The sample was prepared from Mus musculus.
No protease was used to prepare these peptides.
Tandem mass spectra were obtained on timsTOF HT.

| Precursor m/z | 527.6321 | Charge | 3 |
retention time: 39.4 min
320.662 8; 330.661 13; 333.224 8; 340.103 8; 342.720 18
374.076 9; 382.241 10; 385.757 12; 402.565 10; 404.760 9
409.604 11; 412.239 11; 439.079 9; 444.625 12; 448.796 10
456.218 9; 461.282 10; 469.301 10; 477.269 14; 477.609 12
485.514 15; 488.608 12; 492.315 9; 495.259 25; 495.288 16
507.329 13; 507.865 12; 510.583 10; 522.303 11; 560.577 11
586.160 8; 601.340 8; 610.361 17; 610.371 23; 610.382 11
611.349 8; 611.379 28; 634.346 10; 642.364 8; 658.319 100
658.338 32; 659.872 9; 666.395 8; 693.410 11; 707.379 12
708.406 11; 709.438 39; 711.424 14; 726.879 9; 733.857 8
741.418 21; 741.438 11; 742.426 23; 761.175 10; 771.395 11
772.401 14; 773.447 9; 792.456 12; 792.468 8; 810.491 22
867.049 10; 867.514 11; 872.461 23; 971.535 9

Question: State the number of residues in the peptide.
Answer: Peptide length = 13 residues.

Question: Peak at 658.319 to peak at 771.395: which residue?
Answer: Difference 113.076, in line with leucine or isoleucine (L/I) (residue mass 113.084).

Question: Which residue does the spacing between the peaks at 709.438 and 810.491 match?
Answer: With a residue mass of 101.048, threonine (T) matches the gap of 101.053.

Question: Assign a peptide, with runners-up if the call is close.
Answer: {"VPKWVVTLYNSKF": "99%"}

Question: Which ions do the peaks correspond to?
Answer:
495.259 → y4
658.319 → y5
771.395 → y6
872.461 → y7
971.535 → y8
741.418 → y12++
610.371 → b5
709.438 → b6
810.491 → b7
708.406 → b12++
320.662 → y5-H2O++
792.468 → b7-H2O
477.269 → int(VTLY)
711.424 → int(PKWVVT)

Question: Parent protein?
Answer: Dehydrogenase/reductase SDR family member 1 (Dhrs1, Q99L04), residues 301 to 313.

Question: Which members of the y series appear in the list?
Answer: y4, y5, y6, y7, y8 and y12.

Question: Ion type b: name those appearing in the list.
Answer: b5, b6, b7 and b12.

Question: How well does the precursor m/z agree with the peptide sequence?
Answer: Theory gives m/z 527.6327; the error is then -1.1 ppm.